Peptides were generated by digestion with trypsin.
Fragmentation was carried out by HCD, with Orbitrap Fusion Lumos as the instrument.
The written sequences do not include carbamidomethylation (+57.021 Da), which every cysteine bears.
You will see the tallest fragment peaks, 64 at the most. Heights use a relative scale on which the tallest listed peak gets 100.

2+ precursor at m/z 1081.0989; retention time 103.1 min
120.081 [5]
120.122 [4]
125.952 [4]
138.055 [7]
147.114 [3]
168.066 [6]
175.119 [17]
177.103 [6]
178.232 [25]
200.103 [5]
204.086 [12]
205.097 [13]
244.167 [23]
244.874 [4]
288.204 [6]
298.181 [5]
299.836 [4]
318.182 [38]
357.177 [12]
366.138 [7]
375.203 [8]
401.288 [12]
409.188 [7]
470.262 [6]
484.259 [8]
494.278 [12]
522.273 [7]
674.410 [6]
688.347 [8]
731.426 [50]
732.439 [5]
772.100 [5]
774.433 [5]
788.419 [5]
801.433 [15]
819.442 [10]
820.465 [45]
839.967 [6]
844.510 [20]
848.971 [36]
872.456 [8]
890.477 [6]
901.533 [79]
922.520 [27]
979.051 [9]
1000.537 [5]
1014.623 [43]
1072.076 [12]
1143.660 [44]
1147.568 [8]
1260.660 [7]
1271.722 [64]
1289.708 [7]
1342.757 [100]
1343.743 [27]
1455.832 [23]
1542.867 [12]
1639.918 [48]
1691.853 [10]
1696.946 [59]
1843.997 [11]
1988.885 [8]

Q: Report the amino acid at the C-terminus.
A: That is arginine (R).

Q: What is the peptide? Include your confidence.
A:
1. GFLFGPSLAQELGLGCILIR - 99%

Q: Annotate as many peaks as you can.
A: 120.081 (F immonium), 175.119 (y1), 177.103 (a2), 200.103 (int AQ), 205.097 (b2), 288.204 (y2), 318.182 (b3), 401.288 (y3), 494.278 (a5), 522.273 (b5), 674.410 (y5), 688.347 (b7-H2O), 731.426 (y6), 801.433 (b8-H2O), 819.442 (b8), 820.465 (y15++), 839.967 (y16-H2O++), 844.510 (y7), 848.971 (y16++), 872.456 (b9-H2O), 890.477 (b9), 901.533 (y8), 922.520 (y17++), 979.051 (y18++), 1000.537 (b10-H2O), 1014.623 (y9), 1072.076 (prec-H2O++), 1143.660 (y10), 1147.568 (b11), 1260.660 (b12), 1271.722 (y11), 1342.757 (y12), 1455.832 (y13), 1542.867 (y14), 1639.918 (y15), 1696.946 (y16), 1843.997 (y17)